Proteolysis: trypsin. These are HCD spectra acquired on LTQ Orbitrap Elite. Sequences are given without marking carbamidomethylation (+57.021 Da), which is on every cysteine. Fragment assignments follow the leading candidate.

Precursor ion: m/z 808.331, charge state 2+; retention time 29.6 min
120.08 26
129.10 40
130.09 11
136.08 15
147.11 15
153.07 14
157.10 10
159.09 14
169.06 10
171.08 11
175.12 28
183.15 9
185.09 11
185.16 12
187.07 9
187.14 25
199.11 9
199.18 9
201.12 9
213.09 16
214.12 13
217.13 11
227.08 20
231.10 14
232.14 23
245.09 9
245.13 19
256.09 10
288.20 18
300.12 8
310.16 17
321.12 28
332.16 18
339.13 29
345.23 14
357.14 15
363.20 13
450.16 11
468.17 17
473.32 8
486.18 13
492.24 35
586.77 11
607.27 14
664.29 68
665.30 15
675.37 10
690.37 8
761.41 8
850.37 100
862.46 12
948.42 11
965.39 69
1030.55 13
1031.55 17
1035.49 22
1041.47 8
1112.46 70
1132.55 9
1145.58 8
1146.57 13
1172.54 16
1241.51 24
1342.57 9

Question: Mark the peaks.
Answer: 175.12 is y1 +R; 363.20 is y3 +TS; 492.24 is y4 +E; 607.27 is y5 +D; 664.29 is y6 +G; 850.37 is y7 +W; 965.39 is y8 +D; 1112.46 is y9 +F; 1241.51 is y10 +E; 1342.57 is y11 +T; 187.07 is b2 +EG; 245.13 is y2-NH3; 169.06 is b2-H2O; 256.09 is b3-H2O; 357.14 is b4-H2O; 486.18 is b5-H2O; 213.09 is int(TE-H2O); 231.10 is int(TE); 120.08 is imm(F); 159.09 is imm(W)

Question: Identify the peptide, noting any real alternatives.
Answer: EGSTEFDWGDETSR (99%)

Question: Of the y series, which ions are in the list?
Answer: y1, y3, y4, y5, y6, y7, y8, y9, y10 and y11.

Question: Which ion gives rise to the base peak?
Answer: The identity of the m/z 850.37 peak is y7: the last 7 residues (WGDETSR), charge 1+.